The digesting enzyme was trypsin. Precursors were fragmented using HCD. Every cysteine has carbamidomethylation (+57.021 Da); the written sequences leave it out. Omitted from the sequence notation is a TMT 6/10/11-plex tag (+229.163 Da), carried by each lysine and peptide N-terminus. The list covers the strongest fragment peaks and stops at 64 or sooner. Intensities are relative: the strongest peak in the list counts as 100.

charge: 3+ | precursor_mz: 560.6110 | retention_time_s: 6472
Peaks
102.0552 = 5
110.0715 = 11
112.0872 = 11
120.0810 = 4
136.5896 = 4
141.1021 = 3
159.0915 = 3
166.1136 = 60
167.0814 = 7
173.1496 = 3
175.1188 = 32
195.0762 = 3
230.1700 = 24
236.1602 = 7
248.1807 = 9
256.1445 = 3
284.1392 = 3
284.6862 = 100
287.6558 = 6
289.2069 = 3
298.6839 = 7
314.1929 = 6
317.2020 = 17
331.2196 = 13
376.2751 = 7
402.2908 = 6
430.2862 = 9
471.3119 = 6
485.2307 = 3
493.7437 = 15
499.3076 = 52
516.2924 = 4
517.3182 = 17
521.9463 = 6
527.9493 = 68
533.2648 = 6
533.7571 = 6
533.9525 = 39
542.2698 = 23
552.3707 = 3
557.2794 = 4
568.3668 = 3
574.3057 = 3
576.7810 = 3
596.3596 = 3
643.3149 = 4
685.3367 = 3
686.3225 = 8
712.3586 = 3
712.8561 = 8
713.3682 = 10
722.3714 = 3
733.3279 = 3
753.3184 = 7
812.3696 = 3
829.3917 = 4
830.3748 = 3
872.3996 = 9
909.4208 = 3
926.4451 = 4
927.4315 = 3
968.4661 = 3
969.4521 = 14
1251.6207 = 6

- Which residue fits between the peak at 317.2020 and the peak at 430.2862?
  For a gap of 113.0842, the match is leucine or isoleucine (L/I), with residue mass 113.0841.

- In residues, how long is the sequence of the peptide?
  Residue count: 11.

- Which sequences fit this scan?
  SLS(ph)PPWEQDRR 99%

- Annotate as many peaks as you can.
  102.0552,imm(E)
112.0872,imm(R-NH3)
159.0915,imm(W)
166.1136,y2²⁺
175.1188,y1
230.1700,tag ion
256.1445,int(PW-CO)
284.1392,int(PW)
287.6558,y4²⁺
289.2069,a1
314.1929,y2-NH3
317.2020,b1
331.2196,y2
402.2908,a2
430.2862,b2
485.2307,y7-NH3²⁺
493.7437,y7²⁺
499.3076,b3-H3PO4
527.9493,parent-H3PO4³⁺
533.2648,y8-H2O²⁺
533.7571,y8-NH3²⁺
542.2698,y8²⁺
557.2794,y4-NH3
574.3057,y4
576.7810,y9-H3PO4²⁺
596.3596,b4-H3PO4
685.3367,y5-H2O
686.3225,y5-NH3
753.3184,int(PPWEQD)
812.3696,int(PWEQDR)
872.3996,y6-NH3
968.4661,y7-H2O
969.4521,y7-NH3
1251.6207,b9-H3PO4